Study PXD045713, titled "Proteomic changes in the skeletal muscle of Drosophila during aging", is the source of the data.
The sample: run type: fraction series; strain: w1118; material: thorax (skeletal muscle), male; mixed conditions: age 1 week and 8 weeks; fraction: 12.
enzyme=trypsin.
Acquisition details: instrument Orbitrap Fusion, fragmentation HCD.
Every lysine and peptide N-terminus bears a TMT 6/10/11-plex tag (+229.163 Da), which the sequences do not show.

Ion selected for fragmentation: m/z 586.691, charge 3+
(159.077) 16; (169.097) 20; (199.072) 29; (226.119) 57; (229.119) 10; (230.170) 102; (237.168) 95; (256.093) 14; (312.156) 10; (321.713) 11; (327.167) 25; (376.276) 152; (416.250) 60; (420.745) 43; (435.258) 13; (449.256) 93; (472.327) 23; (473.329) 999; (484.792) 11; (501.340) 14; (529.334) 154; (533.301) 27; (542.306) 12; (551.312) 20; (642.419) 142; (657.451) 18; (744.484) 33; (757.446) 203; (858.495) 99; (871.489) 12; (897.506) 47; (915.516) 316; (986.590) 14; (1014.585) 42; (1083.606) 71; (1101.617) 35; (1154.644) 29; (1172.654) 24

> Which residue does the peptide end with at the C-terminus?
It is lysine (K).

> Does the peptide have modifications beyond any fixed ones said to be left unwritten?
No, there is none to report.

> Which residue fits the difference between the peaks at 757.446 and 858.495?
The two peaks differ by 101.049; this matches threonine (T), residue mass 101.048.

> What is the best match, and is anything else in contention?
WIIDTGVSAIPK, probability 0.99

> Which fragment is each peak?
159.077  int(TG)
229.119  int(ID)
230.170  tag ion
237.168  y2^2
376.276  y1
416.250  b1
473.329  y2
501.340  a2
529.334  b2
642.419  b3
657.451  y4
744.484  y5
757.446  b4
858.495  b5
897.506  b6-18
915.516  b6
986.590  a7
1014.585  b7
1083.606  b8-18
1101.617  b8
1154.644  b9-18
1172.654  b9

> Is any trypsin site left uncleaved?
Zero.

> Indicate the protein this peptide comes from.
LD24679p (Ar5, Q9VHX4), residues 260 to 271.